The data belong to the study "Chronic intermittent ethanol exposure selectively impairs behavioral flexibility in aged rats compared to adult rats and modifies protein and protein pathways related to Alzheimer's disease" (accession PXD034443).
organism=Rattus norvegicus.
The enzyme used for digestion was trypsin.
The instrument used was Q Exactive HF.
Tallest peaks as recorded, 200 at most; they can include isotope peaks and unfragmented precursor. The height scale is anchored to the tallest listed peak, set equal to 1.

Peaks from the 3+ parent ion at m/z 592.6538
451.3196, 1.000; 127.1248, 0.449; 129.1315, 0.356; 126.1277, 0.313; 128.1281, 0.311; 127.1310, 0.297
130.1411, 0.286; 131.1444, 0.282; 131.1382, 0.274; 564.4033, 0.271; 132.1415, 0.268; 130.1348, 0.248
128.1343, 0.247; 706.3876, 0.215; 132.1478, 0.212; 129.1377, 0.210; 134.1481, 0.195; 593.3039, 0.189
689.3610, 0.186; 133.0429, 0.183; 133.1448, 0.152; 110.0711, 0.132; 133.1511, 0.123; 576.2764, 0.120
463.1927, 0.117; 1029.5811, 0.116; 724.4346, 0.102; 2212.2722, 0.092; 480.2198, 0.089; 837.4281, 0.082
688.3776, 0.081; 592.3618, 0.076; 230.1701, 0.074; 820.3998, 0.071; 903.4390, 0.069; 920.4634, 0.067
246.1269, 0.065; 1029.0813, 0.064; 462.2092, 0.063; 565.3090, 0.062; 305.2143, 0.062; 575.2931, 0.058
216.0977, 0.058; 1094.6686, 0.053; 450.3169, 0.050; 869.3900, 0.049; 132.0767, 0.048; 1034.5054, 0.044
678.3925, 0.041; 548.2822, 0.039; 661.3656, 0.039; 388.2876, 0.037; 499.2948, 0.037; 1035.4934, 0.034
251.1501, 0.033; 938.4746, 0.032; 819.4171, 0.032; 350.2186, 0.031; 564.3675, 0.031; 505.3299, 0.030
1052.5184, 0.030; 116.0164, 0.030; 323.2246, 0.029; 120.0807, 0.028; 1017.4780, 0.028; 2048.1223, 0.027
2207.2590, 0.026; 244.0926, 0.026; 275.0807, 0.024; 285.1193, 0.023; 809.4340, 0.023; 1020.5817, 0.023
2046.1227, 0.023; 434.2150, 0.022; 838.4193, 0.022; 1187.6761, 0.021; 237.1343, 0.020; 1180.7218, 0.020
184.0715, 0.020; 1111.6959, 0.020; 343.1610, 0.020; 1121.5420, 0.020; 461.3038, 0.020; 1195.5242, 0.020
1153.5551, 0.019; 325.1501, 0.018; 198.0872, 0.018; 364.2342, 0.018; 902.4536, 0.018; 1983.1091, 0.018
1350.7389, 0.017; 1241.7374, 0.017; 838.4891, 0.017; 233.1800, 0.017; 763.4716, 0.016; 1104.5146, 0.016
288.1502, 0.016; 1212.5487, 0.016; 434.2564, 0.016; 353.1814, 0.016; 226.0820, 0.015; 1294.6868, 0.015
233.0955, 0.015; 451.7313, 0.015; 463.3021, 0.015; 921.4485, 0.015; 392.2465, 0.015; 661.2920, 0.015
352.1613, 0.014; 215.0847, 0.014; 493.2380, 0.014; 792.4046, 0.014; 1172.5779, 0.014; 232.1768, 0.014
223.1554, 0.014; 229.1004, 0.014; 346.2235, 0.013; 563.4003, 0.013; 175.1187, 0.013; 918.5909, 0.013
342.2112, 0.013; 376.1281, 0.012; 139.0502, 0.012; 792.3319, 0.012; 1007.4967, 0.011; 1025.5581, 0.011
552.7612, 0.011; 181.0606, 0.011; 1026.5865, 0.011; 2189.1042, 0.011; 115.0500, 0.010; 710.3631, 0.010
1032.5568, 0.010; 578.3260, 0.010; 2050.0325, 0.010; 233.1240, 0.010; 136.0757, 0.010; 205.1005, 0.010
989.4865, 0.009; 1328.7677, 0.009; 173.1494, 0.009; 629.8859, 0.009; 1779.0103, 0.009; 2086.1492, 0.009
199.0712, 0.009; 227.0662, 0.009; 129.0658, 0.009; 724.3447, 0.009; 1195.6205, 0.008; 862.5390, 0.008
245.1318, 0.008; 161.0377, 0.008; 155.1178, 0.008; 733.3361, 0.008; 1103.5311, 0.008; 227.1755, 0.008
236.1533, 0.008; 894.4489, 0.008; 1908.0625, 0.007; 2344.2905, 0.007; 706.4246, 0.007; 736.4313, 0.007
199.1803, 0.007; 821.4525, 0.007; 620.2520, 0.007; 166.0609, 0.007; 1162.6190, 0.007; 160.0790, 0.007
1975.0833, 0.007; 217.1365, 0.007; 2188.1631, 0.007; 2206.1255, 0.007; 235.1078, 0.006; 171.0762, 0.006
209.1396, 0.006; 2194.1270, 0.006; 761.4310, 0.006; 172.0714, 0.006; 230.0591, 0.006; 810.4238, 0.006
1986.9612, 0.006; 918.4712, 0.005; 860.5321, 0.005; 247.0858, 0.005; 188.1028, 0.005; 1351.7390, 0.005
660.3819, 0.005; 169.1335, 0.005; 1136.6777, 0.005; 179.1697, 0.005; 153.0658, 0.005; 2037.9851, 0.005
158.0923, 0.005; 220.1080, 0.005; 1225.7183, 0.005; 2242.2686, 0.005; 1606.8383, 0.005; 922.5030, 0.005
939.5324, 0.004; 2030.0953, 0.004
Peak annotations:
451.3196	y1 +K(+304.21)
564.4033	y2 +I
724.4346	y3 +C(+57.02)
939.5324	y5 +TN
244.0926	b2 +QD
343.1610	b3 +V
480.2198	b4 +H
706.3876	b6 +LL
837.4281	b7 +M
938.4746	b8 +T
1052.5184	b9 +N
1212.5487	b10 +C(+57.02)
706.4246	y3-H2O
821.4525	y4-NH3
922.5030	y5-NH3
226.0820	b2-H2O
227.0662	b2-NH3
325.1501	b3-H2O
462.2092	b4-H2O
463.1927	b4-NH3
575.2931	b5-H2O
576.2764	b5-NH3
288.1502	b5-H2O 2+
688.3776	b6-H2O
689.3610	b6-NH3
819.4171	b7-H2O
820.3998	b7-NH3
920.4634	b8-H2O
921.4485	b8-NH3
1034.5054	b9-H2O
1035.4934	b9-NH3
1195.5242	b10-NH3
216.0977	a2
678.3925	a6
809.4340	a7
199.1803	internal LL-CO
205.1005	internal MT-CO
209.1396	internal VH-CO
215.0847	internal MT-H2O
217.1365	internal LM-CO
223.1554	internal HL-CO
227.1755	internal LL
233.0955	internal MT
237.1343	internal VH
245.1318	internal LM
247.0858	internal NC(+57.02)-CO
251.1501	internal HL
275.0807	internal NC(+57.02)
350.2186	internal VHL
352.1613	internal DVH
364.2342	internal HLL
376.1281	internal TNC(+57.02)
463.3021	internal VHLL
110.0711	immonium H
133.0429	immonium C(cam)
305.2143	cleaved tag
126.1277	reporter
127.1248	reporter
127.1310	reporter
128.1281	reporter
128.1343	reporter
129.1315	reporter
129.1377	reporter
130.1348	reporter
130.1411	reporter
131.1382	reporter
131.1444	reporter
132.1415	reporter
132.1478	reporter
133.1448	reporter
133.1511	reporter
134.1481	reporter
Assignment: QDVHLLMTNC(+57.02)IK(+304.21) - very high, 99%
Chemical formula: C70[13C]7H131N19[15N]2O22S2
Intensity explained: 76%
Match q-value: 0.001
Source protein: AP-1 complex subunit gamma (Ap1g1, A0A8I5Y697)
Position in protein: 125-136
Precursor neutral mass: 1774.940 Da